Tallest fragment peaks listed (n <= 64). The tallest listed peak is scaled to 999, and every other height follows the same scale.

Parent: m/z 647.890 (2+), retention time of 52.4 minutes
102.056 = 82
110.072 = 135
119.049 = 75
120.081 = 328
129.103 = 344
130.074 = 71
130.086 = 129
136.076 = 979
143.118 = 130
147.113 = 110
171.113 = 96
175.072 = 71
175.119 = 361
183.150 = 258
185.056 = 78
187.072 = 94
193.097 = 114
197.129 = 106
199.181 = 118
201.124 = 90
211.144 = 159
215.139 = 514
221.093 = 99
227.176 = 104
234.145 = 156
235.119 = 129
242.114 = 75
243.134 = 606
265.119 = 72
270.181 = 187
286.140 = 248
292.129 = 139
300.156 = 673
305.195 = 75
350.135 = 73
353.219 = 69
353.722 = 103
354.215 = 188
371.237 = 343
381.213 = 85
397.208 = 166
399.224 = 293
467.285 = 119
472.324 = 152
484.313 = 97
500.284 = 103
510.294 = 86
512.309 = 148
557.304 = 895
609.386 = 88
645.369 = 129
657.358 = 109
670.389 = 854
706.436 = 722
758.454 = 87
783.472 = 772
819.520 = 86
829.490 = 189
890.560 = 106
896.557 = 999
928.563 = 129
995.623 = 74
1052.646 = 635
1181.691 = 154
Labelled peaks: 175.119 is y1+; 371.237 is y3+; 500.284 is y4+; 557.304 is y5+; 670.389 is y6+; 783.472 is y7+; 896.557 is y8+; 995.623 is y9+; 1052.646 is y10+; 1181.691 is y11+; 243.134 is b2+; 300.156 is b3+; 399.224 is b4+; 512.309 is b5+; 354.215 is y3-NH3+; 381.213 is b4-H2O+; 215.139 is a2+; 484.313 is a5+; 143.118 is internal LG-CO; 171.113 is internal LG; 187.072 is internal EG; 197.129 is internal PV; 199.181 is internal LL-CO; 227.176 is internal LL; 270.181 is internal GVL; 286.140 is internal EGV; 397.208 is internal LGEP; 102.056 is E immonium
Top candidate: IEGVLLLGEPVR [0.99]
Elemental formula: C59H103N15O17
Calculated mass: 1293.7656 Da
Intensity explained: 61%
Source protein: Haloacid dehalogenase-like hydrolase domain-containing 5 (HDHD5, Q9BXW7)
Location: 189-200
Organism: Homo sapiens
Order taken from the database: P10-V11

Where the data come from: Sample details: material: SDS-PAGE gel band of immunoprecipitate; treatment: immunoprecipitation with monoclonal antibody; extract: antibody pull-down, in-gel digest. Digestion of the proteins employed trypsin. The data were collected using HCD fragmentation.